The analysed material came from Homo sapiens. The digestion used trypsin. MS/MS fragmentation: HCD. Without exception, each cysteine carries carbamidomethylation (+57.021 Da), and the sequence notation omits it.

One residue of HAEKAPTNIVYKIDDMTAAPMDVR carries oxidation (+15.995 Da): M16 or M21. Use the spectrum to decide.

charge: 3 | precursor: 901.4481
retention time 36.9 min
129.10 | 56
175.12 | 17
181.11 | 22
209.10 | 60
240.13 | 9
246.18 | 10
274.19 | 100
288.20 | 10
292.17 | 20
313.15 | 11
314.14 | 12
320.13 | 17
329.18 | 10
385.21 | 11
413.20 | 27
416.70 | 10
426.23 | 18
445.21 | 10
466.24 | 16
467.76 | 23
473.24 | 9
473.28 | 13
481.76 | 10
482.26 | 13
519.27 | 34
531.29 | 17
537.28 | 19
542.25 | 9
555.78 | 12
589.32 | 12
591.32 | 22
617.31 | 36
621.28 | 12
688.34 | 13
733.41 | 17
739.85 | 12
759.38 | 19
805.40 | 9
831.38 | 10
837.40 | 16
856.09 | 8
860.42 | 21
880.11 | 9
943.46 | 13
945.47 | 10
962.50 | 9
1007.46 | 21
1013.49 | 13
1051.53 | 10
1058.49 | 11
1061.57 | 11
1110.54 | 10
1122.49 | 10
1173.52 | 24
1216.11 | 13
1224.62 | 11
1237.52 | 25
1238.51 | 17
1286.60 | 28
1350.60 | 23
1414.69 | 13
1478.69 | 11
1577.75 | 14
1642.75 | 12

With the modification on M16 there is a fit to y6 at 688.34, y7 at 759.38 and y8 at 860.42; with it on M21 there is not. The modification is located at M16, i.e. HAEKAPTNIVYKIDDM(+15.99)TAAPMDVR.

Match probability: 0.99
Labelled peaks: 175.12: y1, 181.11: a2, 209.10: b2, 240.13: internal AAP, 274.19: y2, 292.17: internal YK, 313.15: internal PTN, 320.13: b3-18, 329.18: internal AEK, 416.70: b8-17^2, 426.23: internal EKAP, 466.24: b4, 473.24: b9-17^2, 481.76: b9^2, 519.27: b5-18, 531.29: b10^2, 537.28: b5, 617.31: y5, 688.34: y6, 733.41: b13^2, 739.85: y13^2, 759.38: y7, 860.42: y8, 880.11: p-64^3, 943.46: y9-64, 945.47: b9-17, 962.50: b9, 1007.46: y9, 1058.49: y10-64, 1061.57: b10, 1110.54: y20-17^2, 1122.49: y10, 1173.52: y11-64, 1224.62: b11, 1237.52: y11, 1286.60: y12-64, 1350.60: y12, 1414.69: y13-64, 1478.69: y13, 1577.75: y14-64